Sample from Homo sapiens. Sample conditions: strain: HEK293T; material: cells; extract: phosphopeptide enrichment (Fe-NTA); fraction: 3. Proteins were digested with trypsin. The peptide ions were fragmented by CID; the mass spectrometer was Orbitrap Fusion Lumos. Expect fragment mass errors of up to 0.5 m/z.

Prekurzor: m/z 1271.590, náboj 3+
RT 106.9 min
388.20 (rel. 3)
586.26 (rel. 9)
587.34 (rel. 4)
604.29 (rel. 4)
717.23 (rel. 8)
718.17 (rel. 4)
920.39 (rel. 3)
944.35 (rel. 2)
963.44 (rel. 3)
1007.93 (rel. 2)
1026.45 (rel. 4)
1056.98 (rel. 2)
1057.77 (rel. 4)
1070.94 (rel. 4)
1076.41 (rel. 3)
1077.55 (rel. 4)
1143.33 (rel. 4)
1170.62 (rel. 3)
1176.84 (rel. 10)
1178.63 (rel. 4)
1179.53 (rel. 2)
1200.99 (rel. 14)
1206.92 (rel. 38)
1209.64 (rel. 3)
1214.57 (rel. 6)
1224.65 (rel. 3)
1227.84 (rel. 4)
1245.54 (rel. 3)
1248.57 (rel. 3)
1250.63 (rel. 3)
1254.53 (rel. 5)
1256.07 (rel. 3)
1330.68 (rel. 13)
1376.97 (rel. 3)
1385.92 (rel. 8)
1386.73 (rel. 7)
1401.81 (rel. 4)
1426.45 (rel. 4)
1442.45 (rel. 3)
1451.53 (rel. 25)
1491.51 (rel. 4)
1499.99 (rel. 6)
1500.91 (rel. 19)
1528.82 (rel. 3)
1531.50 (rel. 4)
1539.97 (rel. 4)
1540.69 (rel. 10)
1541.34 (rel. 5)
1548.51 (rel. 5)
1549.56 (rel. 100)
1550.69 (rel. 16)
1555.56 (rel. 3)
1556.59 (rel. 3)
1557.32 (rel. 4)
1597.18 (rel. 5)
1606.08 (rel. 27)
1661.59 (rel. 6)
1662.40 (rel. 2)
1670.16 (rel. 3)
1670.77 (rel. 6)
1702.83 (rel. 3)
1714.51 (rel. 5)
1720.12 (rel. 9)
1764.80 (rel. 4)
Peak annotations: 1451.53 [y25-H3PO4++] | 1540.69 [y26-NH3++] | 586.26 [b5-H2O or y3-H2O] | 717.23 [b6] | 718.17 [b6 M+1] | 1401.81 [y24-H3PO4++] | 1026.45 [b9] | 1178.63 [y19++] | 388.20 [b3] | 1702.83 [y13] | 963.44 [y6] | 1376.97 [b26-H3PO4++] | 920.39 [y14++] | 1007.93 [y17-H3PO4++] | 1056.98 [y17++]
Proposed peptide: (ac)-MITSELPVLQDSTNETTAHSDAGS(ph)ELEETEVK(tmt)
Conf.: tentative, 60%
Alternatives: (ac)-MITSELPVLQDSTNETTAHS(ph)DAGSELEETEVK(tmt) - doubtful, 35%
Precursor neutral mass: 3811.748 Da